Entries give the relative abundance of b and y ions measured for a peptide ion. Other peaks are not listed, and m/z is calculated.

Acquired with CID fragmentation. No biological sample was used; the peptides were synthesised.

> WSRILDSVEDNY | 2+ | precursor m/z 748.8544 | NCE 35
658.3175 999 (b11++)
957.5153 899 (b8+)
726.2941 799 (y6+)
1086.5579 480 (b9+)
656.3879 450 (b5+)
771.4148 440 (b6+)
1201.5848 370 (b10+)
601.2960 290 (b10++)
540.1936 210 (y4+)
841.3210 180 (y7+)
858.4468 170 (b7+)
543.3038 160 (b4+)
639.2620 140 (y5+)
954.4051 130 (y8+)
296.1241 120 (y2+)
411.1510 110 (y3+)
430.2197 90 (b3+)
543.7825 80 (b9++)
1067.4891 80 (y9+)
655.8148 50 (y11++)
429.7271 40 (b7++)
1223.5902 40 (y10+)
1315.6277 40 (b11+)
479.2613 30 (b8++)
386.2110 20 (b6++)
274.1186 10 (b2+)

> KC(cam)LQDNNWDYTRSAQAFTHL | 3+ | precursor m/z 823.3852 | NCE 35
1100.4974 999 (b18++)
1170.5267 729 (y19++)
1049.9736 460 (b17++)
912.4266 440 (y15++)
1090.5115 420 (y18++)
647.8306 410 (y11++)
645.3025 190 (b5+)
976.4394 190 (b16++)
1174.4946 160 (b9+)
759.3454 140 (b6+)
269.1608 110 (y2+)
798.3837 110 (y13++)
969.9401 110 (y16++)
370.2085 100 (y3+)
517.2769 100 (y4+)
940.9208 100 (b15++)
1033.9694 90 (y17++)
705.3441 80 (y12++)
716.3726 80 (y6+)
787.4097 70 (y7+)
797.8570 70 (b12++)
566.2989 60 (y10++)
855.4052 50 (y14++)
1059.4677 50 (b8+)
289.1329 40 (b2+)
402.2169 40 (b3+)
588.3140 40 (y5+)
874.4418 40 (y8+)
530.2755 30 (b4+)
873.3883 30 (b7+)
876.8915 30 (b14++)
587.7509 20 (b9++)
1030.5428 20 (y9+)
1131.5906 20 (y10+)
1294.6538 20 (y11+)
380.1763 10 (b6++)
437.1978 10 (b7++)
437.7245 10 (y8++)
719.8065 10 (b11++)
841.3730 10 (b13++)
1409.6808 10 (y12+)

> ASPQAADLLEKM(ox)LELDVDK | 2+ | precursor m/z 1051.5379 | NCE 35
972.5034 999 (y17++)
978.4812 346 (y8+)
1235.6188 269 (y10+)
1106.5762 230 (y9+)
589.3192 192 (y5+)
1348.7029 192 (y11+)
1461.7869 192 (y12+)
1513.7567 192 (b14+)
831.4458 154 (y7+)
867.4570 154 (b9+)
996.4996 154 (b10+)
361.2082 115 (y3+)
476.2351 115 (y4+)
718.3618 115 (y6+)
1576.8138 115 (y13+)
1647.8510 115 (y14+)
1741.8677 115 (b16+)
641.2889 77 (b7+)
754.3730 77 (b8+)
859.9477 77 (y15++)
871.4375 77 (b16++)
920.9717 77 (b17++)
1016.0193 77 (y18++)
1384.7141 77 (b13+)
1626.8407 77 (b15+)
455.2249 38 (b5+)
526.2620 38 (b6+)
757.3820 38 (b14++)
813.9240 38 (b15++)
923.9770 38 (y16++)
1124.5946 38 (b11+)
1271.6300 38 (b12+)
1840.9360 38 (b17+)

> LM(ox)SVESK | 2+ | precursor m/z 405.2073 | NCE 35
549.2878 999 (y5+)
234.1448 360 (y2+)
261.1267 210 (b2+)
576.2698 150 (b5+)
696.3232 140 (y6+)
348.1588 120 (b3+)
462.2558 60 (y4+)
363.1874 50 (y3+)
147.1128 30 (y1+)
447.2272 20 (b4+)
663.3018 20 (b6+)